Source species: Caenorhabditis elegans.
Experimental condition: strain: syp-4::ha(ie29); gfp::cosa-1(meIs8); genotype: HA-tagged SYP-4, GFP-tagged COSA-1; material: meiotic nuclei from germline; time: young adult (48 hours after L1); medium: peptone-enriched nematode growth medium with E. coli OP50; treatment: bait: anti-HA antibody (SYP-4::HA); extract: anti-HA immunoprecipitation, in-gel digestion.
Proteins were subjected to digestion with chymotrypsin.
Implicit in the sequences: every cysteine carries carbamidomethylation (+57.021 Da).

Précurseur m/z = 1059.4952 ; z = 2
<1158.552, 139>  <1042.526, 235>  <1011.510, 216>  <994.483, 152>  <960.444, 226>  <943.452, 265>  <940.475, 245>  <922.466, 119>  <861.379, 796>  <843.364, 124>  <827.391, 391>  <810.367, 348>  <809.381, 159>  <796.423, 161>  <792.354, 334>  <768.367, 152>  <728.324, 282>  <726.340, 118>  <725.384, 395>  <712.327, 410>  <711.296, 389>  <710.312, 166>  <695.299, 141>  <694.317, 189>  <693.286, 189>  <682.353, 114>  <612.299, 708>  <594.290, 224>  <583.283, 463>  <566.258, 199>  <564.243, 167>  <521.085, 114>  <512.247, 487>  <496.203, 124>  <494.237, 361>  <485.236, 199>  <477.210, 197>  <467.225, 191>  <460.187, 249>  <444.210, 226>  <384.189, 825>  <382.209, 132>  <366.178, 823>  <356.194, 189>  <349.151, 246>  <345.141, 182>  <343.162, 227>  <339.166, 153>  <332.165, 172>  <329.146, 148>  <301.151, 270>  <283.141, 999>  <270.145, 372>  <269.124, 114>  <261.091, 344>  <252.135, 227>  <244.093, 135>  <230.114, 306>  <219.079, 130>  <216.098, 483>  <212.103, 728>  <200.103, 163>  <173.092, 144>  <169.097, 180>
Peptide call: TNPATNEVIAM(ox)VPNATQAEM, 0.90
Modifications: oxidation on M11
Monoisotopic mass: 2116.9769 Da
Mass error: -0.5 ppm
Cleavages seen: 9 of 19
Precursor neutral mass: 2116.976 Da
Peptide ends: one end was not made by the enzyme
Assignments:
<1158.552, 139>[b11]  <1042.526, 235>[?]  <1011.510, 216>[b10]  <994.483, 152>[b10-NH3]  <960.444, 226>[y9]  <943.452, 265>[?]  <940.475, 245>[b9]  <922.466, 119>[b9-H2O]  <861.379, 796>[y8]  <843.364, 124>[y8-H2O]  <827.391, 391>[b8]  <810.367, 348>[b8-NH3]  <809.381, 159>[b8-H2O]  <796.423, 161>[?]  <792.354, 334>[?]  <768.367, 152>[?]  <728.324, 282>[b7]  <726.340, 118>[?]  <725.384, 395>[?]  <712.327, 410>[?]  <711.296, 389>[b7-NH3]  <710.312, 166>[b7-H2O]  <695.299, 141>[?]  <694.317, 189>[?]  <693.286, 189>[?]  <682.353, 114>[?]  <612.299, 708>[int(PATNEV)]  <594.290, 224>[?]  <583.283, 463>[int(PNATQA)]  <566.258, 199>[?]  <564.243, 167>[?]  <521.085, 114>[?]  <512.247, 487>[int(PNATQ)]  <496.203, 124>[?]  <494.237, 361>[?]  <485.236, 199>[b5]  <477.210, 197>[?]  <467.225, 191>[b5-H2O]  <460.187, 249>[y4-H2O]  <444.210, 226>[int(TNEV)]  <384.189, 825>[b4]  <382.209, 132>[int(VPNA)]  <366.178, 823>[b4-H2O]  <356.194, 189>[a4]  <349.151, 246>[?]  <345.141, 182>[int(TNE)]  <343.162, 227>[int(NEV)]  <339.166, 153>[?]  <332.165, 172>[int(IAM(ox))]  <329.146, 148>[int(QAE)]  <301.151, 270>[int(ATQ)]  <283.141, 999>[int(NPA)]  <270.145, 372>[int(PAT)]  <269.124, 114>[?]  <261.091, 344>[y2-H2O]  <252.135, 227>[int(PAT-H2O)]  <244.093, 135>[?]  <230.114, 306>[?]  <219.079, 130>[?]  <216.098, 483>[b2]  <212.103, 728>[?]  <200.103, 163>[?]  <173.092, 144>[?]  <169.097, 180>[?]